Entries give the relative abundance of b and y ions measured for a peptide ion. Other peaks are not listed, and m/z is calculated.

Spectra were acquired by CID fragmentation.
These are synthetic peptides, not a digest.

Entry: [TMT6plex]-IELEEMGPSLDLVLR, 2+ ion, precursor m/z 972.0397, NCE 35
343.254 / 23 (b(1))
387.271 / 3 (y(3))
456.779 / 3 (y(8)++)
472.297 / 46 (b(2))
500.355 / 96 (y(4))
585.381 / 23 (b(3))
615.382 / 10 (y(5))
714.424 / 61 (b(4))
728.466 / 9 (y(6))
800.916 / 4 (y(14)++)
815.499 / 19 (y(7))
843.466 / 100 (b(5))
912.551 / 40 (y(8))
974.507 / 14 (b(6))
1031.528 / 51 (b(7))
1100.613 / 50 (y(10))
1128.581 / 3 (b(8))
1215.613 / 7 (b(9))
1229.656 / 43 (y(11))
1328.697 / 9 (b(10))
1358.698 / 29 (y(12))
1443.724 / 72 (b(11))
1471.782 / 31 (y(13))
1556.808 / 7 (b(12))
1600.825 / 44 (y(14))
1655.876 / 10 (b(13))
1768.960 / 12 (b(14))

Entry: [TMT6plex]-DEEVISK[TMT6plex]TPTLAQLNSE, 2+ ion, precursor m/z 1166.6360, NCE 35
345.197 / 6 (b(1))
462.219 / 1 (y(4))
474.240 / 11 (b(2))
590.278 / 3 (y(5))
603.282 / 33 (b(3))
661.315 / 2 (y(6))
680.890 / 14 (b(8)++)
702.351 / 37 (b(4))
729.416 / 2 (b(9)++)
774.399 / 2 (y(7))
779.940 / 28 (b(10)++)
815.435 / 39 (b(5))
836.482 / 46 (b(11)++)
872.001 / 73 (b(12)++)
902.467 / 11 (b(6))
930.020 / 1 (y(15)++)
936.030 / 93 (b(13)++)
972.500 / 26 (y(9))
992.572 / 79 (b(14)++)
994.541 / 3 (y(16)++)
1049.593 / 100 (b(15)++)
1073.547 / 9 (y(10))
1093.109 / 19 (b(16)++)
1259.725 / 38 (b(7))
1360.772 / 54 (b(8))
1430.805 / 10 (y(11))
1517.837 / 34 (y(12))
1558.873 / 9 (b(10))
1630.921 / 12 (y(13))
1671.957 / 15 (b(11))
1729.990 / 6 (y(14))
1742.994 / 14 (b(12))
1859.032 / 3 (y(15))
1871.053 / 4 (b(13))
1984.137 / 1 (b(14))
1988.075 / 6 (y(16))

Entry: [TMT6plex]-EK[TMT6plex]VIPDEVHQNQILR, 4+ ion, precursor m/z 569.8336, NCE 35
175.119 / 3 (y(1))
288.203 / 3 (y(2))
359.213 / 9 (b(1))
386.227 / 3 (y(6)++)
401.287 / 4 (y(3))
408.273 / 19 (b(3)++)
454.757 / 56 (y(7)++)
464.815 / 46 (b(4)++)
487.932 / 4 (y(12)+++)
502.629 / 26 (b(9)+++)
504.291 / 61 (y(8)++)
513.342 / 3 (b(5)++)
520.955 / 6 (y(13)+++)
529.346 / 12 (y(4))
545.315 / 38 (b(10)+++)
570.855 / 2 (b(6)++)
583.330 / 8 (b(11)+++)
626.326 / 26 (y(10)++)
635.376 / 100 (b(7)++)
640.041 / 3 (y(14)+++)
643.389 / 30 (y(5))
663.711 / 20 (b(13)+++)
674.852 / 9 (y(11)++)
684.911 / 90 (b(8)++)
701.405 / 8 (b(14)+++)
716.471 / 4 (b(2))
731.394 / 4 (y(12)++)
753.440 / 13 (b(9)++)
771.447 / 38 (y(6))
780.928 / 2 (y(13)++)
815.539 / 2 (b(3))
817.469 / 2 (b(10)++)
908.506 / 6 (y(7))
928.623 / 6 (b(4))

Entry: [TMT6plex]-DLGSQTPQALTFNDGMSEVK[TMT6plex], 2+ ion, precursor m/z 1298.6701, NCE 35
376.276 / 5 (y(1))
458.281 / 5 (b(2))
475.344 / 9 (y(2))
515.303 / 10 (b(3))
602.335 / 10 (b(4))
604.387 / 5 (y(3))
691.419 / 8 (y(4))
730.393 / 30 (b(5))
822.459 / 3 (y(5))
831.441 / 52 (b(6))
879.481 / 100 (y(6))
883.453 / 5 (y(14)++)
928.494 / 4 (b(7))
933.977 / 1 (y(15)++)
994.508 / 19 (y(7))
1041.522 / 1 (y(17)++)
1056.552 / 23 (b(8))
1070.033 / 2 (y(18)++)
1108.551 / 26 (y(8))
1126.575 / 1 (y(19)++)
1127.589 / 29 (b(9))
1240.673 / 28 (b(10))
1255.619 / 30 (y(9))
1341.721 / 13 (b(11))
1356.667 / 40 (y(10))
1469.751 / 21 (y(11))
1488.790 / 6 (b(12))
1540.788 / 17 (y(12))
1602.833 / 8 (b(13))
1668.846 / 2 (y(13))
1717.859 / 55 (b(14))
1765.899 / 59 (y(14))
1866.947 / 13 (y(15))
1905.921 / 4 (b(16))
1992.953 / 1 (b(17))
1995.005 / 2 (y(16))

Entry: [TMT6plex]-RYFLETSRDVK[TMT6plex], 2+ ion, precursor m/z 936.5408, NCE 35
376.276 / 46 (y(1))
386.271 / 18 (b(1))
469.768 / 5 (b(5)++)
475.344 / 100 (y(2))
532.301 / 16 (y(7)++)
563.808 / 1 (b(7)++)
590.371 / 26 (y(3))
696.403 / 9 (b(3))
699.372 / 86 (b(9)++)
743.909 / 19 (y(10)++)
746.472 / 25 (y(4))
748.907 / 46 (b(10)++)
809.487 / 4 (b(4))
833.504 / 14 (y(5))
938.530 / 1 (b(5))
1039.577 / 2 (b(6))
1063.594 / 2 (y(7))
1126.609 / 8 (b(7))
1176.679 / 15 (y(8))
1282.711 / 15 (b(8))
1323.747 / 14 (y(9))
1397.737 / 66 (b(9))
1486.810 / 41 (y(10))
1496.806 / 15 (b(10))